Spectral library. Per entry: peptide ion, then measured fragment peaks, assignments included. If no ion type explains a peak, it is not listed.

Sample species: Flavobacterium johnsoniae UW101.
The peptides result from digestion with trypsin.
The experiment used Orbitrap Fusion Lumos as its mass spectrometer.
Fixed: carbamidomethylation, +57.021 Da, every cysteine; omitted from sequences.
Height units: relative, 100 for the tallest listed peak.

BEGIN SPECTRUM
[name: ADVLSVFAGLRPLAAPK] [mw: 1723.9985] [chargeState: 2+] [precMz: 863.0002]
M/Z	rel_int	annotation
147.112	11	y1
185.164	5	int VL-CO
187.070	8	b2
187.107	5	int SV
201.122	6	int LS
213.158	6	int VL
215.102	4	int DV
226.154	10	y2-H2O
244.164	53	y2
258.143	8	a3
282.180	16	int PLA
286.138	55	b3
300.190	5	int VLS
315.201	9	y3
353.216	5	int PLAA
399.222	7	b4
468.243	13	b5-H2O
486.254	8	b5
567.311	6	b6-H2O
570.844	4	y11^2+
596.373	10	y6
720.436	4	y14^2+
752.472	8	y7
922.577	42	y9
976.590	5	y10-NH3
993.614	47	y10
1123.656	8	y11-NH3
1129.628	6	b11
1140.681	100	y11
1239.748	33	y12
1308.768	4	y13-H2O
1309.758	7	y13-NH3
1326.779	68	y13
1382.805	8	a14
1410.800	7	b14
1411.802	7	b14 isotope
1439.862	13	y14
1453.840	31	a15
1481.836	16	b15
END SPECTRUM
How sure: very strong, 99%

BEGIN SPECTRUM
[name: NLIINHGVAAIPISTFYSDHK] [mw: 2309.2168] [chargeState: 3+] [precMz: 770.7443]
M/Z	rel_int	annotation
183.148	74	int IP-CO
199.179	18	int LI-CO
200.138	52	a2
211.143	23	int IP
227.174	13	int LI
228.133	30	b2
266.160	20	y2-H2O
284.171	48	y2
341.217	33	b3
486.229	21	y4
493.285	12	b10-H2O^2+
631.284	16	y5-H2O
649.293	25	y5
705.401	42	b6
762.419	11	b7
796.360	17	y6
833.494	11	a8
861.494	27	b8
897.403	19	y7
915.499	17	b9-NH3
932.527	51	b9
966.427	17	y8-H2O
975.571	16	a10
984.435	61	y8
986.544	14	b10-NH3
1003.563	100	b10
1097.523	25	y9
1116.647	31	b11
1194.570	68	y10
END SPECTRUM
How sure: very strong, 99%

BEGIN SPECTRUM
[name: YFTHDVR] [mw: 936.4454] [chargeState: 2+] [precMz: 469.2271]
M/Z	rel_int	annotation
110.070	7	imm. H
120.080	26	imm. F
136.075	78	imm. Y
158.091	2	y1-NH3
175.118	14	y1
211.118	2	int TH-CO
221.102	1	int TH-H2O
221.127	5	int FT-CO
239.113	9	int TH
249.122	3	int FT
253.092	8	int HD
257.160	3	y2-NH3
263.639	28	y4^2+
274.186	100	y2
283.143	55	a2
305.158	7	y5-H2O^2+
311.138	10	b2
314.163	21	y5^2+
336.129	3	int THD-H2O
354.139	10	int THD
372.185	2	y3-NH3
378.691	4	y6-H2O^2+
387.696	9	y6^2+
389.212	17	y3
453.207	2	int THDV
460.223	2	parent-H2O^2+
501.207	5	int FTHD
509.243	2	y4-NH3
526.270	25	y4
609.307	3	y5-H2O
610.293	3	y5-NH3
627.317	73	y5
646.259	2	b5-H2O
664.269	4	b5
756.374	3	y6-H2O
774.384	22	y6
END SPECTRUM
How sure: very strong, 99%

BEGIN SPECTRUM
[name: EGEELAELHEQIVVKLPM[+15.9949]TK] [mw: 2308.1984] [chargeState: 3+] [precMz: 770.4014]
M/Z	rel_int	annotation
159.076	9	a2
169.060	27	b2-H2O
187.070	25	b2
241.081	42	int EE-H2O
245.094	14	int PM[+15.9949]
248.159	14	y2
251.149	12	int LH
259.091	24	int EE
267.108	13	int HE
298.102	41	b3-H2O
314.170	10	int ELA
316.113	24	b3
346.142	7	int PM[+15.9949]T
380.191	15	int ELH
395.165	9	int HEQ
395.194	7	y3
427.144	40	b4-H2O
428.248	69	y4-CH4SO
445.154	9	b4
451.228	13	int AELH
474.236	11	y4-H2O
492.246	100	y4
508.249	19	int LHEQ
540.228	12	b5-H2O
541.332	17	y5-CH4SO
605.330	27	y5
611.264	7	b6-H2O
669.426	15	y6-CH4SO
687.904	13	y12-CH4SO^2+
719.904	19	y12^2+
733.423	27	y6
768.493	16	y7-CH4SO
832.489	28	y7
840.966	7	y14^2+
844.485	13	y15-CH4SO^2+
844.986	16	y15-CH4SO^2+ isotope
867.560	16	y8-CH4SO
876.484	22	y15^2+
931.558	24	y8
933.025	12	y16^2+
980.643	8	y9-CH4SO
1044.639	12	y9
1108.700	9	y10-CH4SO
1172.695	13	y10
1237.740	10	y11-CH4SO
1247.543	16	b11-H2O
1265.553	7	b11
1301.739	13	y11
END SPECTRUM
How sure: very strong, 99%

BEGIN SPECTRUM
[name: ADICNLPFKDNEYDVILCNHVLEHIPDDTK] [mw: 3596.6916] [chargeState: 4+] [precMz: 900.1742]
M/Z	rel_int	annotation
217.132	9	int PF-CO
230.149	4	y2-H2O
245.128	5	int PF
248.159	29	y2
274.121	8	int IC
275.079	22	int CN
276.170	4	int FK
279.096	4	int YD
300.153	5	b3
328.112	16	int PDD
363.185	12	y3
373.221	8	int PFK
378.162	5	int YDV
380.191	8	int LEH
388.163	21	int ICN
412.137	4	int CNH
429.159	7	int PDDT
488.248	6	int PFKD
501.246	4	int ICNL
525.220	5	int LCNH
557.200	5	b5-NH3
557.254	13	y5-H2O
574.225	6	b5
575.264	100	y5
602.289	4	int PFKDN
652.337	4	y11^2+
659.316	4	a6
687.309	13	b6
688.349	7	y6
731.331	13	int PFKDNE
789.368	4	y13^2+
825.404	12	y7
845.910	12	y14^2+
889.757	4	y22^3+
902.452	9	y15^2+
951.983	7	y16^2+
954.446	9	y8
1067.530	12	y9
1091.025	4	y18^2+
1166.594	10	y10
1577.726	5	y13
END SPECTRUM
How sure: very strong, 99%

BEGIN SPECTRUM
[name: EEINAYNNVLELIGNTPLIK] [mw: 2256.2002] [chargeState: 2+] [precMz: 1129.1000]
M/Z	rel_int	annotation
158.091	5	int NA-CO
183.148	9	int PL-CO
186.086	12	int NA
211.143	20	int PL
228.133	22	int IN
229.091	7	int NN
231.096	13	a2
241.080	12	b2-H2O
243.133	7	int EI
259.091	38	b2
260.195	23	y2
273.117	8	int GNT
278.112	5	int YN
299.170	11	int INA
312.190	8	int TPL
324.226	14	int PLI
328.160	12	int NNV
349.148	8	int NAY
354.164	12	b3-H2O
356.216	7	int LEL
372.174	9	b3
386.201	6	int IGNT
392.154	5	int YNN
463.190	5	int NAYN
468.206	11	b4-H2O
469.192	6	b4-NH3
470.331	100	y4
491.222	6	int YNNV
539.243	35	b5-H2O
553.367	7	y5-H2O
557.253	18	b5
571.378	18	y5
685.421	11	y6
742.441	63	y7
855.525	27	y8
931.380	6	b8-NH3
968.608	29	y9
1029.456	7	b9-H2O
1030.447	7	b9-NH3
1079.637	7	y10-H2O
1097.650	22	y10
1210.734	37	y11
1309.798	7	y12
1423.839	7	y13
1537.884	9	y14
1700.946	7	y15
END SPECTRUM
How sure: very strong, 99%